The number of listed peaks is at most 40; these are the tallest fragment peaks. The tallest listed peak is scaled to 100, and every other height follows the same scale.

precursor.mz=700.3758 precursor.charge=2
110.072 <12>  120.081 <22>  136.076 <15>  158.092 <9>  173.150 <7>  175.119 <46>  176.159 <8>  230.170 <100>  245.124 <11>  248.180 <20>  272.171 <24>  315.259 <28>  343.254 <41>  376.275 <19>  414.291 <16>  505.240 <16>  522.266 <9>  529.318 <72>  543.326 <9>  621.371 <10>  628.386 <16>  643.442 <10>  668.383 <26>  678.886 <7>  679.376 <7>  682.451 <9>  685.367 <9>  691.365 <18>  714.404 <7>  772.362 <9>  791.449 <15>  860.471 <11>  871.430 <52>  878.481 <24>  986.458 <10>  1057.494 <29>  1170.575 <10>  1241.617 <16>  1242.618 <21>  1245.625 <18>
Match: [+229.1629]-IADVYSPYSR
Certainty: 0.99
Runners-up: none in contention
Mods: a TMT 6/10/11-plex tag on the N-terminus
Chemical formula: C61[13C]4H99N14[15N]O19
Calculated monoisotopic mass: 1398.7346 Da
Mass error: +1.7 ppm
Bond coverage: 7 of 9
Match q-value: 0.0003
Measured neutral mass: 1398.737 Da
Order not shown by the fragments: P7-S9
Ion assignments: Imm-Y at 136.076, y1-NH3 at 158.092, y1 at 175.119, whole tag at 230.170, y2-NH3 at 245.124, a1 at 315.259, b1 at 343.254, b2 at 414.291, y4-NH3 at 505.240, y4 at 522.266, b3 at 529.318, b4 at 628.386, precursor-H2O++ at 691.365, y6 at 772.362, b5 at 791.449, b6-H2O at 860.471, y7 at 871.430, b6 at 878.481, y8 at 986.458, y9 at 1057.494

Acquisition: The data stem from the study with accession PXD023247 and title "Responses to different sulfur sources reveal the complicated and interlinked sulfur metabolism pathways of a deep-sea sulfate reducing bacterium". Taxonomy: Oceanidesulfovibrio marinus. Conditions of this sample: run type: fraction series; strain: CS1; material: cells. The protease here was trypsin. Spectra from Q Exactive Plus, fragmentation method HCD.